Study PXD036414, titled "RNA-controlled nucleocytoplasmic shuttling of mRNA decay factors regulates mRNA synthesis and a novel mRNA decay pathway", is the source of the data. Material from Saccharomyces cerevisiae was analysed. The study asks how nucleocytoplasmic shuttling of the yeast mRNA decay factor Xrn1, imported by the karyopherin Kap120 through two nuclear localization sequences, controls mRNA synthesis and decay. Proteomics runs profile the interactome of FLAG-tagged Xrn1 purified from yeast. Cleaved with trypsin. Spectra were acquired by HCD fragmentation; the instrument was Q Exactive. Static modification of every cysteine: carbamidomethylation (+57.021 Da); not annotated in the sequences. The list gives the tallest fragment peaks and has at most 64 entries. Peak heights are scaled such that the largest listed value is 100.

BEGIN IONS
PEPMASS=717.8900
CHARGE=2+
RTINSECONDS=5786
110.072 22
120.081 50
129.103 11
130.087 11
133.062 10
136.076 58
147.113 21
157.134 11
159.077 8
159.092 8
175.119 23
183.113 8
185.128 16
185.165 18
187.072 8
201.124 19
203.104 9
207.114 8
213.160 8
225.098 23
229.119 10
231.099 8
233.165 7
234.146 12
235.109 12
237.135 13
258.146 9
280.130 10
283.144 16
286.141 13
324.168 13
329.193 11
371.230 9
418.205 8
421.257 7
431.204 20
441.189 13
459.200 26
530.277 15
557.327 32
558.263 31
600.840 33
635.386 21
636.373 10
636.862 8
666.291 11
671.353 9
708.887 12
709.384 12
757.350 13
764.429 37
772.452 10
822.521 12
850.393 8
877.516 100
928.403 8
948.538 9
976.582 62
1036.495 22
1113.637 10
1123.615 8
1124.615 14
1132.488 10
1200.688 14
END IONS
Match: YASHVLETLFVR
Confidence: 0.99
PTMs: none; Formula: C67H103N17O18; Calculated monoisotopic mass: 1433.7667 Da; Precursor error: -0.9 ppm; Share of listed intensity explained: 66%; Bonds covered: 8 of 11; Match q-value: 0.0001; Source protein: Nucleolar protein 9 (NOP9, P47077); Taxon: Saccharomyces cerevisiae; Precursor neutral mass: 1433.765 Da; Stretches of unproven order: Y1-A2, T8-L9, F10-V11
Peak assignments:
ion	m/z
y7	877.516
y8	976.582
imm Y	136.076
imm F	120.081
y6	764.429
y10^2	600.840
y9^2	557.327
b5	558.263
b4	459.200
y1	175.119
int SH	225.098
imm H	110.072
y5	635.386
a4	431.204
int VL-CO	185.165
a5	530.277
y10	1200.688
int SHV	324.168
int HV	237.135
b4-H2O	441.189
precursor-NH3^2	709.384
precursor-H2O^2	708.887
b2	235.109
y9	1113.637
int ET-CO	203.104
b6	671.353
int AS	159.077
int ET	231.099
a2	207.114
int VL	213.160
y3	421.257